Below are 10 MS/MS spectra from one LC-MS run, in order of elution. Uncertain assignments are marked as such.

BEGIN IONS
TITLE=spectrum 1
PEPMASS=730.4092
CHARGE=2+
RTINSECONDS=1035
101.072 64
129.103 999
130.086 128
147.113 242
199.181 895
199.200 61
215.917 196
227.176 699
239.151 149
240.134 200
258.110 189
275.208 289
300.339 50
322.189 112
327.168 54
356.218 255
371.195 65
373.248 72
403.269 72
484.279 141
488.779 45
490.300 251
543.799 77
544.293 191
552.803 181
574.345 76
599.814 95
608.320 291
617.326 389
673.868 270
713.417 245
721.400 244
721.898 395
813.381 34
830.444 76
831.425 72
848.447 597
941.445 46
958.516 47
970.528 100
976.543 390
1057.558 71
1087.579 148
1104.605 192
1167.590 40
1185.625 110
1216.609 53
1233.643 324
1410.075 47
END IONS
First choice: LLEQKTQESQKK
Certainty: very high, 99%
Peak annotations: {"147.11": "y1", "275.21": "y2", "403.27": "y3", "490.30": "y4", "848.45": "y7", "976.54": "y8", "488.78": "y8^2", "1104.61": "y9", "552.80": "y9^2", "1233.64": "y10", "617.33": "y10^2", "673.87": "y11^2", "227.18": "b2", "356.22": "b3", "484.28": "b4", "713.42": "b6", "970.53": "b8", "1057.56": "b9", "1185.63": "b10", "129.10": "y1-H2O", "130.09": "y1-NH3", "830.44": "y7-H2O", "831.43": "y7-NH3", "1087.58": "y9-NH3", "543.80": "y9-H2O^2", "544.29": "y9-NH3^2", "1216.61": "y10-NH3", "608.32": "y10-H2O^2", "1167.59": "b10-H2O", "199.18": "a2", "721.40": "p-H2O^2", "721.90": "p-NH3^2", "258.11": "internal EQ", "371.20": "internal LEQ", "101.07": "imm. Q"}

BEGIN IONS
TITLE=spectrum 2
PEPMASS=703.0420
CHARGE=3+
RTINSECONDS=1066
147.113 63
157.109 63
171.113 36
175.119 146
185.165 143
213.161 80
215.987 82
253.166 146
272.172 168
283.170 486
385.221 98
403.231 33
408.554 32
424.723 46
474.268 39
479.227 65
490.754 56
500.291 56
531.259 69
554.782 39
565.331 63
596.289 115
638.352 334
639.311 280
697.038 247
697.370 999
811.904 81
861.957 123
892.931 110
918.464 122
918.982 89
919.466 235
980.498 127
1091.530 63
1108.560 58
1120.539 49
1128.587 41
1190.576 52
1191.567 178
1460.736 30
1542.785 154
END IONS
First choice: IRDKGTTQVQGGTAEHRPR
Certainty: high, 90%
Peak annotations: {"175.12": "y1", "272.17": "y2", "565.33": "y4", "283.17": "y4^2", "980.50": "y9", "490.75": "y9^2", "1108.56": "y10", "554.78": "y10^2", "861.96": "y16^2", "919.47": "y17^2", "385.22": "b3", "500.29": "b9^2", "1542.79": "b15", "918.46": "b17^2", "157.11": "y1-H2O", "424.72": "y7-H2O^2", "1091.53": "y10-NH3", "253.17": "b2-NH3", "697.04": "p-H2O^3", "697.37": "p-NH3^3"}

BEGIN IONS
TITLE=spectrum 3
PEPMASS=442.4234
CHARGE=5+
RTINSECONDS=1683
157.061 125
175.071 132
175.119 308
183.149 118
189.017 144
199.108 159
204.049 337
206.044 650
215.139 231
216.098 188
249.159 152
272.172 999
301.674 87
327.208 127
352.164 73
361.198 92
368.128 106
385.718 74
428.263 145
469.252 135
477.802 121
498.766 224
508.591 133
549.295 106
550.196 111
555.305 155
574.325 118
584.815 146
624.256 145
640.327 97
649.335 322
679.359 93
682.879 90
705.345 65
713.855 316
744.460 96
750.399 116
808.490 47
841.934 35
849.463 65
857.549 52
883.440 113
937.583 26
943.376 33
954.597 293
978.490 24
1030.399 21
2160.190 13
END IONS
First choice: SSDVHSSGSSDAHPLLENKLK
Certainty: high, 90%
Peak annotations: {"744.46": "y6", "857.55": "y7", "954.60": "y8", "477.80": "y8^2", "682.88": "y12^2", "841.93": "y16^2", "175.07": "b2", "157.06": "b2-H2O"}

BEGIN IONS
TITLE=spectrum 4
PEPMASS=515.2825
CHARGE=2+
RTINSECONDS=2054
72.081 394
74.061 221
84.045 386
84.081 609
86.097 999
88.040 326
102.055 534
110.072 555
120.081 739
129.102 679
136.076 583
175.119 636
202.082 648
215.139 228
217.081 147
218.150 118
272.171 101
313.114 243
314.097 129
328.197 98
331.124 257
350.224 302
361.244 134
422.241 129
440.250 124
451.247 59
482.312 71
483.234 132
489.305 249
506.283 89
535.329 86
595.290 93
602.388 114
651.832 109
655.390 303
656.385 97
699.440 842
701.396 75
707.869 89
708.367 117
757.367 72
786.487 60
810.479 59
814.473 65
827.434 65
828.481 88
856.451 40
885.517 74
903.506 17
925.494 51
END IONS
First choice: NSEPLGATIK
Certainty: very high, 99%
Peak annotations: {"361.24": "y3", "489.31": "y5", "602.39": "y6", "699.44": "y7", "350.22": "y7^2", "828.48": "y8", "202.08": "b2", "331.12": "b3", "129.10": "y1-H2O", "810.48": "y8-H2O", "313.11": "b3-H2O", "314.10": "b3-NH3", "506.28": "p-H2O^2", "440.25": "internal PLGAT", "74.06": "imm. T", "84.05": "imm. E-H2O", "84.08": "imm. K-NH3", "86.10": "imm. L/I", "102.06": "imm. E"}

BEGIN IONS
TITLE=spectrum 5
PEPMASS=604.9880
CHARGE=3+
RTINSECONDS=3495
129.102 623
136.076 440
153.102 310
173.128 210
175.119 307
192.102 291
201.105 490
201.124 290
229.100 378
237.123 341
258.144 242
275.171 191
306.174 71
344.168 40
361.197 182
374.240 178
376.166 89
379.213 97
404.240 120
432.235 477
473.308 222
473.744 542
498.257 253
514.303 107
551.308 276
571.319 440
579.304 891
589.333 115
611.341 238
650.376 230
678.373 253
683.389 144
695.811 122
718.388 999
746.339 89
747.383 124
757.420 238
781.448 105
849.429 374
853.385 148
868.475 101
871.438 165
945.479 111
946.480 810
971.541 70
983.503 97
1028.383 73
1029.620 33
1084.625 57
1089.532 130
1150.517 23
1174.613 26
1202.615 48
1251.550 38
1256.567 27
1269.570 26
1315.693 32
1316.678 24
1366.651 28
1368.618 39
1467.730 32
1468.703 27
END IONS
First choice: LGRVQEFDSGLLHWR
Certainty: very high, 99%
Peak annotations: {"175.12": "y1", "361.20": "y2", "498.26": "y3", "611.34": "y4", "306.17": "y4^2", "781.45": "y6", "868.48": "y7", "983.50": "y8", "683.39": "b6", "945.48": "b8", "1089.53": "b10", "1202.62": "b11", "1315.69": "b12", "344.17": "y2-NH3", "153.10": "b2-H2O", "1174.61": "a11"}

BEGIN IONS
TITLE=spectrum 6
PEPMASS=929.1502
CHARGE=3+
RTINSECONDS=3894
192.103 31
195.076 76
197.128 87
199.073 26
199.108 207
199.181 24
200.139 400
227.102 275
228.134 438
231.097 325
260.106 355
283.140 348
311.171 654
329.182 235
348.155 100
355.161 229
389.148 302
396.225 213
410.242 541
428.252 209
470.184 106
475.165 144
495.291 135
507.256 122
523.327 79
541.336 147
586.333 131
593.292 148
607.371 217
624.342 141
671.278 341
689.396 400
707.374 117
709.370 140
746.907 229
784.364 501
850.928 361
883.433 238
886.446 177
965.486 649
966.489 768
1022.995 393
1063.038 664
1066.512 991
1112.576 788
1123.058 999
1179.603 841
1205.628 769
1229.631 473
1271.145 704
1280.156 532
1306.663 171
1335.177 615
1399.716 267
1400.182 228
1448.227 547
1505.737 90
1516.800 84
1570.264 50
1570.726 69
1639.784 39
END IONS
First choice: NLTVILSDASAPGEGEHKIMDYIRR
Certainty: high, 90%
Peak annotations: {"607.37": "y4", "709.37": "y11^2", "850.93": "y14^2", "886.45": "y15^2", "965.49": "y17^2", "1023.00": "y18^2", "1066.51": "y19^2", "1123.06": "y20^2", "1179.60": "y21^2", "228.13": "b2", "329.18": "b3", "428.25": "b4", "541.34": "b5", "1399.72": "y11-H2O", "1271.15": "y23-NH3^2", "311.17": "b3-H2O", "410.24": "b4-H2O", "523.33": "b5-H2O", "200.14": "a2", "355.16": "internal APGE"}

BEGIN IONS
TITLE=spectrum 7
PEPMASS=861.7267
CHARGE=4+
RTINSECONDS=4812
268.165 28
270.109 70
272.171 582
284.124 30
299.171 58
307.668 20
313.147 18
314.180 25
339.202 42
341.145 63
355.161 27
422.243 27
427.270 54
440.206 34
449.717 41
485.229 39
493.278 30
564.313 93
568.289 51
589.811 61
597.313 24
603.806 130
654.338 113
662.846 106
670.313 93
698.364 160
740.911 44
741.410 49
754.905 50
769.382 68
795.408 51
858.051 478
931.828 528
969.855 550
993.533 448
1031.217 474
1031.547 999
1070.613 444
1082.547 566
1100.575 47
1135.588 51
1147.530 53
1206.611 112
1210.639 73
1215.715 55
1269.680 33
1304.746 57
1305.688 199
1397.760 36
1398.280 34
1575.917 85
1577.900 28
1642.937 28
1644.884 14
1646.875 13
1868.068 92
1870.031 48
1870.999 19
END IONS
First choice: APADLGKGGVPGDAVPGAPVAAPLAKEIPEVLVDPR
Certainty: low, 60%
Peak annotations: {"272.17": "y2", "1575.92": "y14", "355.16": "b4", "1135.59": "b13", "568.29": "b13^2", "1206.61": "b14", "603.81": "b14^2", "1305.69": "b15", "1031.55": "b24-NH3^2", "268.17": "internal AVP", "270.11": "internal PGD", "284.12": "internal PAD", "339.20": "internal APVA", "341.15": "internal PGDA", "422.24": "internal PGAPV", "493.28": "internal PGAPVA"}

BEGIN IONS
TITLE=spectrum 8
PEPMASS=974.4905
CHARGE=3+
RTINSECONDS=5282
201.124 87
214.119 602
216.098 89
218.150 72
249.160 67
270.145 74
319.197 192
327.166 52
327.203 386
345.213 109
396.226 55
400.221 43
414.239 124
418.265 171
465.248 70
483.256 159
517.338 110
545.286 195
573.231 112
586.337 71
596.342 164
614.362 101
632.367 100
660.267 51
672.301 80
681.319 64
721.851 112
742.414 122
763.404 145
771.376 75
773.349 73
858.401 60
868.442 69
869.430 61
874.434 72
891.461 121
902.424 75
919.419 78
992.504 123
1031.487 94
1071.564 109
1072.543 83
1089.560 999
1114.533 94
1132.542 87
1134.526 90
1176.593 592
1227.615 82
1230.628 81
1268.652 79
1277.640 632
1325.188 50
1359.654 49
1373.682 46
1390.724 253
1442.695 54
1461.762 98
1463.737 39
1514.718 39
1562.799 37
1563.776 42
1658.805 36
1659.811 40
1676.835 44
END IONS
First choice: NVLSSLQGCETLNTALTSPTQMDVVTAK
Certainty: very high, 99%
Peak annotations: {"218.15": "y2", "319.20": "y3", "418.27": "y4", "517.34": "y5", "632.37": "y6", "763.40": "y7", "891.46": "y8", "992.50": "y9", "1089.56": "y10", "545.29": "y10^2", "1176.59": "y11", "1277.64": "y12", "1390.72": "y13", "1461.76": "y14", "1562.80": "y15", "1676.84": "y16", "214.12": "b2", "327.20": "b3", "414.24": "b4", "614.36": "b6", "742.41": "b7", "902.42": "b9", "1031.49": "b10", "1132.54": "b11", "1359.65": "b13", "201.12": "y2-NH3", "874.43": "y8-NH3", "1071.56": "y10-H2O", "1072.54": "y10-NH3", "1373.68": "y13-NH3", "1659.81": "y16-NH3", "396.23": "b4-H2O", "483.26": "b5-H2O", "596.34": "b6-H2O", "1114.53": "b11-H2O", "1227.62": "b12-H2O", "1442.70": "b14-H2O", "1514.72": "b15-NH3", "216.10": "internal NT", "327.17": "internal PTQ", "400.22": "internal LNTA", "573.23": "internal PTQMD", "672.30": "internal PTQMDV"}

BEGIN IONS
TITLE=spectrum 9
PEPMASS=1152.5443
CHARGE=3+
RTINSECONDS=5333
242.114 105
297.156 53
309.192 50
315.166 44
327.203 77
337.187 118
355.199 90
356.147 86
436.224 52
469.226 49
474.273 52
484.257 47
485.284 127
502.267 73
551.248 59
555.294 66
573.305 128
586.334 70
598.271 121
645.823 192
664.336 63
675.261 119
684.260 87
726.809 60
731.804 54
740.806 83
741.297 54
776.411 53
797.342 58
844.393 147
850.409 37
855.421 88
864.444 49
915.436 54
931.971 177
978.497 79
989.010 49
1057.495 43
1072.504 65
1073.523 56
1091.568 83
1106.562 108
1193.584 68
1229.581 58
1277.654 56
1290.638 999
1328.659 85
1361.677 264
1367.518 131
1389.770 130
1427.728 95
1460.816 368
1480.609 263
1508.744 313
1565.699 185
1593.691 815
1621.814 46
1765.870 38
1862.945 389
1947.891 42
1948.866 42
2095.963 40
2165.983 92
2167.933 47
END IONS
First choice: MEEREAGCSSETGLLPGSIFAPSGANSLLDMASK
Certainty: high, 90%
Peak annotations: {"436.22": "y4", "551.25": "y5", "664.34": "y6", "864.44": "y8", "978.50": "y9", "1106.56": "y11", "1193.58": "y12", "1290.64": "y13", "645.82": "y13^2", "1361.68": "y14", "1508.74": "y15", "1621.81": "y16", "1765.87": "y18", "1862.95": "y19", "931.97": "y19^2", "1367.52": "b13", "684.26": "b13^2", "1480.61": "b14", "740.81": "b14^2", "1593.69": "b15", "797.34": "b15^2", "1947.89": "b19", "2165.98": "b21", "675.26": "b13-H2O^2", "731.80": "b14-H2O^2", "1565.70": "a15", "242.11": "internal PGS", "297.16": "internal NSL-H2O", "315.17": "internal NSL", "355.20": "internal LPGS", "502.27": "internal PGSIF", "573.31": "internal PGSIFA"}

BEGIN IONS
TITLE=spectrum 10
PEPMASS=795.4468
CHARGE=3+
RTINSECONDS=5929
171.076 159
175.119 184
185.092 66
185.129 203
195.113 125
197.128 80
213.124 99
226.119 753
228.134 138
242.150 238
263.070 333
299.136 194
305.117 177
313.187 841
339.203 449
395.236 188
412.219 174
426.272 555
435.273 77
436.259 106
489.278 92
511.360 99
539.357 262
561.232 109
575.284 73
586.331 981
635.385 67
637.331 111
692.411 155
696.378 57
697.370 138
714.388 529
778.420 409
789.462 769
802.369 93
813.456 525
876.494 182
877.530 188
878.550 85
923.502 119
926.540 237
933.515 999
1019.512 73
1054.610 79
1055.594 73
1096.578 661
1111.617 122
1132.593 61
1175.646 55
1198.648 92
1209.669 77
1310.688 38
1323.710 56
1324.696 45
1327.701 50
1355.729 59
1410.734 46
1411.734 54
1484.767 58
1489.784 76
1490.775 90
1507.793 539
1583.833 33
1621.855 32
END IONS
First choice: ALQILPQIPSNLYGSPGSIFIR
Certainty: very high, 99%
Peak annotations: {"175.12": "y1", "435.27": "y3", "635.39": "y5", "692.41": "y6", "789.46": "y7", "395.24": "y7^2", "876.49": "y8", "933.52": "y9", "1096.58": "y10", "1209.67": "y11", "1323.71": "y12", "1410.73": "y13", "1507.79": "y14", "923.50": "y17^2", "185.13": "b2", "313.19": "b3", "426.27": "b4", "539.36": "b5", "1489.78": "y14-H2O", "1490.78": "y14-NH3", "511.36": "a5", "185.09": "internal PS", "226.12": "internal PQ", "228.13": "internal NL", "242.15": "internal LQ", "299.14": "internal PSN", "339.20": "internal LPQ", "412.22": "internal IPSN", "436.26": "internal PQIP", "575.28": "internal PSNLY", "637.33": "internal PQIPSN", "1411.73": "y13+i"}

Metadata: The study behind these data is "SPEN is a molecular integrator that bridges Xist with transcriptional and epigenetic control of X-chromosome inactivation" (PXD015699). Taxon: Mus musculus. Sample conditions: material: nuclear extract; extract: GFP-trap immunoprecipitate. enzyme=trypsin. Spectra were acquired by HCD fragmentation; the instrument was Q Exactive HF-X.